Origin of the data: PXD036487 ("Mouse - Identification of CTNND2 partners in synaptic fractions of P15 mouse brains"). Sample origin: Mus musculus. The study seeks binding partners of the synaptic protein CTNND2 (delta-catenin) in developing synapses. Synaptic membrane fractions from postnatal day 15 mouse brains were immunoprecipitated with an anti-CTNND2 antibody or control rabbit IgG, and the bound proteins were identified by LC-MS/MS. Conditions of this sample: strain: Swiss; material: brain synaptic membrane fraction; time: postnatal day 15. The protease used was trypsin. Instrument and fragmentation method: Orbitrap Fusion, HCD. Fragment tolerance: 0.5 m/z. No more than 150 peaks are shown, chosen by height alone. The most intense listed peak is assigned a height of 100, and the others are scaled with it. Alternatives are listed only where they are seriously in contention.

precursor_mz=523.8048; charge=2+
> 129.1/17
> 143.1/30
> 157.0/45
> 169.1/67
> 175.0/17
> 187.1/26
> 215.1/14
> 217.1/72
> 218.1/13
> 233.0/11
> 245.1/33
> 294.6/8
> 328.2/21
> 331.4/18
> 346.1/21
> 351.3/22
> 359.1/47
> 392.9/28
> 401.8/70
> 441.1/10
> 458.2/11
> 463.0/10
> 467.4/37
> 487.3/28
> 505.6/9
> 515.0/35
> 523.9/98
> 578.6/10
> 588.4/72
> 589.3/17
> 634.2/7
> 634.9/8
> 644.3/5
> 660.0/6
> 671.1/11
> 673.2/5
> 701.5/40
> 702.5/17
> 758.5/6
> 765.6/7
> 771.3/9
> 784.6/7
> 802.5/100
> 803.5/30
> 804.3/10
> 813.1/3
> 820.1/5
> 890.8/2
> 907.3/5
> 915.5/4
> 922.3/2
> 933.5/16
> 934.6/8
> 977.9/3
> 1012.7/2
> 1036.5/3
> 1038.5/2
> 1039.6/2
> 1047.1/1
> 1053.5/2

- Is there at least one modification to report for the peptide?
  Nope.

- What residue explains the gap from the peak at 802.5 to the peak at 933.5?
  Between the peaks lies a gap of 131.0, matching methionine (M), for which the residue mass is 131.0.

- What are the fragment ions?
  175.0 [y1]; 359.1 [y3]; 487.3 [y4]; 588.4 [y5]; 294.6 [y5^2]; 701.5 [y6]; 351.3 [y6^2]; 802.5 [y7]; 401.8 [y7^2]; 933.5 [y8]; 467.4 [y8^2]; 245.1 [b2]; 346.1 [b3]; 157.0 [y1-H2O]; 915.5 [y8-H2O]; 458.2 [y8-H2O^2]; 328.2 [b3-H2O]; 217.1 [a2]; 515.0 [precursor-H2O^2]; 589.3 [y5 13C]; 702.5 [y6 13C]; 803.5 [y7 13C]; 934.6 [y8 13C]

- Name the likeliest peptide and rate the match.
  LMTLTKPSR (99%)

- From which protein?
  Rap guanine nucleotide exchange factor 2 (Rapgef2, Q8CHG7), residues 385 to 393.

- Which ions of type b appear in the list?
  b2 and b3.

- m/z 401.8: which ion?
  The peak at m/z 401.8 comes from y7^2, that is, the last 7 residues (TLTKPSR), charge 2+.